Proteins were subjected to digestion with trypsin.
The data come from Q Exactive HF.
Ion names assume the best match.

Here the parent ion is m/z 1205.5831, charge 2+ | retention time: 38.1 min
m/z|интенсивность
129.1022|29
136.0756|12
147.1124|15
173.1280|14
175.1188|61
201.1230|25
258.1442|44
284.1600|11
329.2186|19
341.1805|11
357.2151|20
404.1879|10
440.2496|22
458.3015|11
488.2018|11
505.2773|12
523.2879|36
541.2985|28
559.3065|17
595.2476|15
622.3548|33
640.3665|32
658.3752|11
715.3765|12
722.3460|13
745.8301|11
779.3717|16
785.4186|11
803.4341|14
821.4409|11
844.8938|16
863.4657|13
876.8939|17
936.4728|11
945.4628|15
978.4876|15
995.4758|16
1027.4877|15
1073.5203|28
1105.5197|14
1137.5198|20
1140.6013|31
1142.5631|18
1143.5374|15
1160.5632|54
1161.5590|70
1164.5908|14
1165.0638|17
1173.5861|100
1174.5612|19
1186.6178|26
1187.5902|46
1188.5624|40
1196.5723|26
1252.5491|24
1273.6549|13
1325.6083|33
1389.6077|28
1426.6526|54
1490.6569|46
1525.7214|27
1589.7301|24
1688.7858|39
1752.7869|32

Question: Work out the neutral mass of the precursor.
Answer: The calculation (m/z − 1.00728) × 2 returns 2409.152 Da.

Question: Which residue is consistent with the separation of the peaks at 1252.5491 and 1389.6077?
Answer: They sit 137.0586 apart, and that matches histidine (H) (residue mass 137.0589).

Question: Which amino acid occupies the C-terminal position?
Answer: It is arginine (R).

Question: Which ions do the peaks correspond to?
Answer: imm(Y) = 136.0756; a_2 = 173.1280; y_1 = 175.1188; b_2 = 201.1230; b_3 = 258.1442; a_4 = 329.2186; b_4 = 357.2151; b_5-H2O = 440.2496; b_6-H2O = 541.2985; b_6 = 559.3065; y_5 = 595.2476; b_7-H2O = 640.3665; b_7 = 658.3752; y_7-CH4SO = 715.3765; y_13^2+ = 745.8301; y_7 = 779.3717; b_8-H2O = 803.4341; b_8 = 821.4409; y_15-CH4SO^2+ = 844.8938; y_15^2+ = 876.8939; y_9-CH4SO = 945.4628; y_18-CH4SO^2+ = 995.4758; y_18^2+ = 1027.4877; y_10-CH4SO = 1073.5203; y_20^2+ = 1105.5197; y_10 = 1137.5198; b_11-H2O = 1140.6013; precursor-CH4SO^2+ = 1173.5861; precursor-H2O^2+ = 1196.5723; y_11 = 1252.5491; b_12 = 1273.6549; y_12-CH4SO = 1325.6083; y_12 = 1389.6077; y_13-CH4SO = 1426.6526; y_13 = 1490.6569; y_14-CH4SO = 1525.7214; y_14 = 1589.7301; y_15-CH4SO = 1688.7858; y_15 = 1752.7869

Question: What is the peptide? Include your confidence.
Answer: {"SLGVTTVYVTHDQTEALTM[Oxidation]GDR": "99%"}

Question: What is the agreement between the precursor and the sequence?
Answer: Using the theoretical m/z of 1205.5814, one obtains an error of +1.4 ppm.